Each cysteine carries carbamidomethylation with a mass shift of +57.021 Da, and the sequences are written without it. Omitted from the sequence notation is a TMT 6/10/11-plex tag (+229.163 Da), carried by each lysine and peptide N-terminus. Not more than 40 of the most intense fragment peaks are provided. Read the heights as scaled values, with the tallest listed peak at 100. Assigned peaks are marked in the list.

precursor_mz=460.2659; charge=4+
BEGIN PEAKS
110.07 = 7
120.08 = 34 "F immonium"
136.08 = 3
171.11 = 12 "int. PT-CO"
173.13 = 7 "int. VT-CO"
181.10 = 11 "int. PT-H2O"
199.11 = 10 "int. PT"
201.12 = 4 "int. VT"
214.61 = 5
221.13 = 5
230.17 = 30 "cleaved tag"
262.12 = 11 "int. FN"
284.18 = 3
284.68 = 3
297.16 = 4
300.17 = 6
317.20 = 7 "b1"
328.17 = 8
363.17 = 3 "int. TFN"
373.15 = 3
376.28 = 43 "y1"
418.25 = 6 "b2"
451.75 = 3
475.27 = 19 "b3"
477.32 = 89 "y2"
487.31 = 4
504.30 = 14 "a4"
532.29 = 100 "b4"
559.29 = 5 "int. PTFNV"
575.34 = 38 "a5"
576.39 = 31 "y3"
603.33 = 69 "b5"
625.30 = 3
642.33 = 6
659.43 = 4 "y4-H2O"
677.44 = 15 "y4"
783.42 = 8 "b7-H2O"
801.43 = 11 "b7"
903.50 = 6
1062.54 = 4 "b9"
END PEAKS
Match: STGGAPTFNVTVTK 0.99
Mods: only the fixed ones
Calculated mass: 1837.0351 Da
Backbone bonds with an ion: 11 of 13
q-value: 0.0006
Protein match: Profilin-1 (PFN1, P07737)
Neutral mass: 1837.034 Da
Order taken from the database: P6-T7, F8-N9

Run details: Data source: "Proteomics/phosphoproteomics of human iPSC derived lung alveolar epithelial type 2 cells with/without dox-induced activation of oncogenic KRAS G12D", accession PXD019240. The material is from Homo sapiens. Sample details: strain: iPSC line with NKX2-1 GFP and SFTPC tdTomato reporters; material: iPSC-derived alveolar epithelial type 2 cells; genotype: doxycycline-inducible KRAS G12D in AAVS1; extract: whole proteome; tmt mix: doxycycline vs vehicle. The proteins had been digested by trypsin. Note that the instrument was Q Exactive HF-X. The software merged each recognised isotope cluster into one peak at charge 1.